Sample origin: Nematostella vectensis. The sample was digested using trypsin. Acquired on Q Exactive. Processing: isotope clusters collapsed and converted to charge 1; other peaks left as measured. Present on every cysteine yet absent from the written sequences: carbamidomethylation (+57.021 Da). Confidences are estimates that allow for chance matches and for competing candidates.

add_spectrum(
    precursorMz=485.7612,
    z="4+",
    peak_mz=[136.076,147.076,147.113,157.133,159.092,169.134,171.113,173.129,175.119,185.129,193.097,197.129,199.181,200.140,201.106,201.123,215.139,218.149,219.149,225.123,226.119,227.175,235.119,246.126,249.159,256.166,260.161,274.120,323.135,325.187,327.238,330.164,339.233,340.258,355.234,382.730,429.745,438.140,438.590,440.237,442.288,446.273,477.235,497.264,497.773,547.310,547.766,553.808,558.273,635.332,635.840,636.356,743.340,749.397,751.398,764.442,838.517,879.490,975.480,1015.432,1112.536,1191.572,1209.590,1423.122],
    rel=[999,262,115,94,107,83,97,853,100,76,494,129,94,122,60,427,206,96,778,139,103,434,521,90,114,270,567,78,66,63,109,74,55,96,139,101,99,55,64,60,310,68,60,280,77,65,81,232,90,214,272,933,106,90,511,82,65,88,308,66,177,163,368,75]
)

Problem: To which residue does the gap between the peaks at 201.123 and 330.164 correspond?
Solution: With a residue mass of 129.043, glutamate (E) matches the gap of 129.041.

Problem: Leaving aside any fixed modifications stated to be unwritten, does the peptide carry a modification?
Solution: No, none.

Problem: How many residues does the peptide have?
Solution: Its length is 16 residues.

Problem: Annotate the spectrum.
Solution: 136.076 immonium Y | 636.356 y5 | 173.129 a2 | 201.123 b2 | 497.264 y8++ | 635.840 y10++ 13C | 553.808 y9++ | 635.332 y10++ | 382.730 y6++ | 175.119 y1 | 749.397 y12++ | 558.273 b5 | 879.490 y7 | 764.442 y6 | 330.164 b3 | 325.187 PVQ internal | 440.237 y3

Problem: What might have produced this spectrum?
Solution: TVELDIYLNDKPVQHR (confidence 99%)

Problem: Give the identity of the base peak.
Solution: Ion: immonium Y. m/z: 136.076. Corresponds to the immonium ion of tyrosine.

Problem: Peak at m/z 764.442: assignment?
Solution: It is y6 at m/z 764.442: the last 6 residues (KPVQHR), charge 1+.

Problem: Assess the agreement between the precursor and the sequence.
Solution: -0.3 ppm, based on a calculated m/z of 485.7614.